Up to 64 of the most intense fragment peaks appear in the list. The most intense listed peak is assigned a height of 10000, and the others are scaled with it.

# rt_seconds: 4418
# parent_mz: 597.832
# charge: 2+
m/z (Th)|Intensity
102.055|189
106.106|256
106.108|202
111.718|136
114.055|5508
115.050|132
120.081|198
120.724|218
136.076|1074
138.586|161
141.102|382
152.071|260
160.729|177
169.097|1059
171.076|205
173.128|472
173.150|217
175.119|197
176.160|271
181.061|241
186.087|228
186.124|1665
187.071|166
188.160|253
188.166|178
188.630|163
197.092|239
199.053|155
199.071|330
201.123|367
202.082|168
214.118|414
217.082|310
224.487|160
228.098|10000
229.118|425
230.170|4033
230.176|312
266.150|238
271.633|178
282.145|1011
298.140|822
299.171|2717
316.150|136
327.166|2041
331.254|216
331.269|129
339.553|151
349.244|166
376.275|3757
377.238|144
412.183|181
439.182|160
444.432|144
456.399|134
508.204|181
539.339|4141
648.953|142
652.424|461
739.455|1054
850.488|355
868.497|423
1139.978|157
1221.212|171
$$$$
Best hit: [Acetyl]-ANVESLYK[TMT6plex] (confident)
Formula: C51[13C]4H88N11[15N]O17; Protein: 26S proteasome non-ATPase regulatory subunit 8 (Rpn12, Q9V436); Location: 2-9; Taxon: Drosophila melanogaster; Observed mass: 1193.649 Da; Residues whose order the peaks leave open: none
Fragment annotation: 228.098 (b2); 114.055 (b1); 539.339 (y2); 230.170 (cleaved tag); 376.275 (y1); 299.171 (a3); 327.166 (b3); 186.124 (internal NV-CO); 136.076 (Imm-Y); 739.455 (y4); 298.140 (internal VES-H2O); 173.128 (internal SL-CO); 652.424 (y3); 229.118 (internal VE); 868.497 (y5); 214.118 (internal NV); 201.123 (internal SL); 850.488 (y5-H2O); 199.071 (internal ES-H2O); 217.082 (internal ES); 102.055 (Imm-E); 439.182 (b4-NH3); 316.150 (internal VES)

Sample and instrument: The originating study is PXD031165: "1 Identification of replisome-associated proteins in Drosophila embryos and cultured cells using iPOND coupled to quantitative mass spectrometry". The sample was prepared from Drosophila melanogaster. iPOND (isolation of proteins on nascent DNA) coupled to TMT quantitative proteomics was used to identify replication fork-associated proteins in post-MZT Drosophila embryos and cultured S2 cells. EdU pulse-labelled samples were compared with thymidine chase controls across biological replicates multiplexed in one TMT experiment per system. Conditions of this sample: material: whole embryos; time: 3-5 h after egg laying (post-MZT); extract: iPOND streptavidin pull-down of EdU-labelled nascent chromatin; multiplexed conditions: EdU pulse and thymidine chase replicates. Protein cleavage by trypsin. Peptide fragmentation: HCD.